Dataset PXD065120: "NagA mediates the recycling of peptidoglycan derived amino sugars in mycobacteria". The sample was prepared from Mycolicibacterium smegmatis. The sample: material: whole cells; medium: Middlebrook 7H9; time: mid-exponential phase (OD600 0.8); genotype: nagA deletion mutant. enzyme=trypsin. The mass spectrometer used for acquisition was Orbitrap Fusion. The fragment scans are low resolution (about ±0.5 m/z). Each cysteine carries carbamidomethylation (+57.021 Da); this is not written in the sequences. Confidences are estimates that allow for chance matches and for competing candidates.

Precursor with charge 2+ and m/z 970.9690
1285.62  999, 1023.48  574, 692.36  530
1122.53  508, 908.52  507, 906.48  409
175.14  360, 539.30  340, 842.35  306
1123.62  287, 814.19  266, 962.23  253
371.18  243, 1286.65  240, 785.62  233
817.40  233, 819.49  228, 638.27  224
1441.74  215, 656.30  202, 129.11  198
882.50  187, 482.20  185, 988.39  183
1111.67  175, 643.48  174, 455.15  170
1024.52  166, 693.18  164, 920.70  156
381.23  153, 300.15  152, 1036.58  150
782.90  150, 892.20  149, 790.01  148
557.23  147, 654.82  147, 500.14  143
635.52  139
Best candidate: TGVGGGAGVYVDTDSKNSTR
ID confidence: almost certain, 99%
Modified residues: none
Formula: C79H129N25O32
Theoretical neutral mass: 1939.9235 Da
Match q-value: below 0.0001
Organism: Mycolicibacterium smegmatis
Measured neutral mass: 1939.923 Da
Order not fixed by the main ion series: G6-A7, T13-D14, S15-N17, S18-T19
Ion assignments:
175.14 y1
482.20 b7-H2O
500.14 b7
539.30 b8-H2O
557.23 b8
638.27 b9-H2O
643.48 y11++
656.30 b9
692.36 y6
693.18 y6 13C
785.62 y15++
790.01 b17++
814.19 y16++
819.49 b10
842.35 y17++
892.20 y18++
908.52 y8
920.70 y19++
962.23 precursor-H2O++
1023.48 y9
1024.52 y9 13C
1122.53 y10
1123.62 y10 13C
1285.62 y11
1286.65 y11 13C
1441.74 y13